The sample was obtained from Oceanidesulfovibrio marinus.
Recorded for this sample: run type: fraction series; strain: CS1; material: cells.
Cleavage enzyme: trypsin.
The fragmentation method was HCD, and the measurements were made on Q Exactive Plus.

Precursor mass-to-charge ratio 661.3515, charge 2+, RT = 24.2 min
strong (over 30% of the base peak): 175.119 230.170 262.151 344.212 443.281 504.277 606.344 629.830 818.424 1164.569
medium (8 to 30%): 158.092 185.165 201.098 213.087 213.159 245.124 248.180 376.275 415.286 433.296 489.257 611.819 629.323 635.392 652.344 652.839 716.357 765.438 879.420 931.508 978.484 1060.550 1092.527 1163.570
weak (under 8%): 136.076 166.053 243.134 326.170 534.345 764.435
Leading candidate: [TMT6plex]-NVYPDIESR - 99%
Elemental formula: C55[13C]4H93N14[15N]O19
Share of listed intensity explained: 72%
Cleavages seen: 7 of 8
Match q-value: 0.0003
Protein: Polysaccharide chain length determinant protein, PEP-CTERM locus subfamily (E8L03_01685, A0ABX6NAU2)
Protein positions: 106-114
Taxon: Oceanidesulfovibrio marinus
Order not fixed by the main ion series: P4-D5
Fragment matches: 136.076 [Y immonium]; 158.092 [y1-17]; 175.119 [y1]; 213.087 [internal PD]; 230.170 [cleaved tag]; 243.134 [internal IE]; 245.124 [y2-17]; 262.151 [y2]; 326.170 [internal PDI]; 344.212 [b1]; 415.286 [a2]; 443.281 [b2]; 504.277 [y4]; 606.344 [b3]; 652.344 [precursor-18^2]; 652.839 [precursor-17^2]; 716.357 [y6]; 818.424 [b5]; 879.420 [y7]; 931.508 [b6]; 978.484 [y8]; 1060.550 [b7]